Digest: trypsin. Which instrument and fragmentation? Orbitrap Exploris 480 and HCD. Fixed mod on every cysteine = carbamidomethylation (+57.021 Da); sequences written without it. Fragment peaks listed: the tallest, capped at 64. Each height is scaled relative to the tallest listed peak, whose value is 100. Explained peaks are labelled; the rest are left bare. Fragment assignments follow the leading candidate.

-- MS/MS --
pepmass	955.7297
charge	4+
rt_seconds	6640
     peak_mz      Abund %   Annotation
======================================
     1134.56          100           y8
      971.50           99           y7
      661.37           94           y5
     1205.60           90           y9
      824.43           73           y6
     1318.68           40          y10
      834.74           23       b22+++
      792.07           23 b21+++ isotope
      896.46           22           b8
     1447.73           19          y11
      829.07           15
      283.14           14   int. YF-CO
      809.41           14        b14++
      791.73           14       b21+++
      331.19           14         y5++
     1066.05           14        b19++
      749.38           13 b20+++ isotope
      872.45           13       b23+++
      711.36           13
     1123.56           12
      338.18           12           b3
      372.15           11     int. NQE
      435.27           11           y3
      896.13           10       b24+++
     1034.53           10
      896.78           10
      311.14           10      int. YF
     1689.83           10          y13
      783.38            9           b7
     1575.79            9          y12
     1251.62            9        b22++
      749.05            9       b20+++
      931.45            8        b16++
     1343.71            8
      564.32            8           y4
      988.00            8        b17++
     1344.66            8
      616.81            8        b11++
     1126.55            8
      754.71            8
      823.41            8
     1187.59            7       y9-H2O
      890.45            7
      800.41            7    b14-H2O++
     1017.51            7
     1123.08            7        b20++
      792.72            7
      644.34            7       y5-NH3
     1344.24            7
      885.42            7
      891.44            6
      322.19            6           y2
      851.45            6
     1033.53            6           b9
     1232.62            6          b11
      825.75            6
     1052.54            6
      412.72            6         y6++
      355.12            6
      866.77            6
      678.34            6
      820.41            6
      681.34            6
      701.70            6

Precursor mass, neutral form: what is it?
With 1.00728 as the proton mass, (m/z − 1.00728) × 4 = 3818.890 Da.

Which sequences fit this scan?
LHSMKEGIHAQQKEPM(+15.99)IGVNQELAYFYPELFR (99%)

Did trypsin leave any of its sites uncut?
The chain stayed uncut after K5 and K13, which makes 2.

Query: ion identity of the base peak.
At m/z 1134.56: y8, corresponding to the last 8 residues (YFYPELFR), charge 1+.

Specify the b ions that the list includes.
b3, b7, b8, b9, b11, b14, b16, b17, b19, b20, b21, b22, b23 and b24.